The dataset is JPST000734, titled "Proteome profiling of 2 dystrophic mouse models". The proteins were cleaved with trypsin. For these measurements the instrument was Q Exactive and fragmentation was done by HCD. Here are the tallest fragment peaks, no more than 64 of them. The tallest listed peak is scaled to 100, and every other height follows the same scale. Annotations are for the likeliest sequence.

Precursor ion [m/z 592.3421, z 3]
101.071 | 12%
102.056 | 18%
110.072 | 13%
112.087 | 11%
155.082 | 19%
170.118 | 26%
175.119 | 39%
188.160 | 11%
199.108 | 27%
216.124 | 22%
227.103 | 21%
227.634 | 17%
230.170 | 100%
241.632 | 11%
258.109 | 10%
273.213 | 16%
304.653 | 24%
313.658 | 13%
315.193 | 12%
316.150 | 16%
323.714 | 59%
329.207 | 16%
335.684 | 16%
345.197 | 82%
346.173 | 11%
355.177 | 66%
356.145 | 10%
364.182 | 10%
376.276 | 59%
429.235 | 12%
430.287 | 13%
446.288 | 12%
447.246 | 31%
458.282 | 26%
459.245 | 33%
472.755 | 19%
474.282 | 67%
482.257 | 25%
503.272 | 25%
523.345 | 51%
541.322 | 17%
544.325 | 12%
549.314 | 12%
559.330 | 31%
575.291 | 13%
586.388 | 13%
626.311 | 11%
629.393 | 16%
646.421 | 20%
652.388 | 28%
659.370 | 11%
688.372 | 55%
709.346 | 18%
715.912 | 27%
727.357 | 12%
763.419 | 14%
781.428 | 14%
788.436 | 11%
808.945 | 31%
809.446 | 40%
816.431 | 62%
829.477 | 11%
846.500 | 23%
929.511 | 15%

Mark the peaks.
- y1, 175.119
- y4, 646.421
- y4^2, 323.714
- y6, 846.500
- y8^2, 544.325
- y10^2, 659.370
- y11^2, 715.912
- b1, 345.197
- b2, 458.282
- b3, 559.330
- b4, 688.372
- b5, 816.431
- b6, 929.511
- y4-17, 629.393
- y6-17, 829.477
- b3-18, 541.322
- a2, 430.287
- a5, 788.436
- internal-AEG, 258.109
- Q immonium, 101.071
- E immonium, 102.056
- R-17 immonium, 112.087
- intact tag, 230.170

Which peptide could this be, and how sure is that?
[TMT6plex]-DLTEQIAEGGK[TMT6plex]R, near certain

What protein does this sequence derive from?
Myosin-2 (Myh2, G3UW82), residues 1518 to 1529; it is shared, with other genes numbering 1.

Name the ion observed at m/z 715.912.
At m/z 715.912: y11^2, corresponding to the last 11 residues (LTEQIAEGGKR), charge 2+.

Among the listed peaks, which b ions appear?
b1, b2, b3, b4, b5 and b6.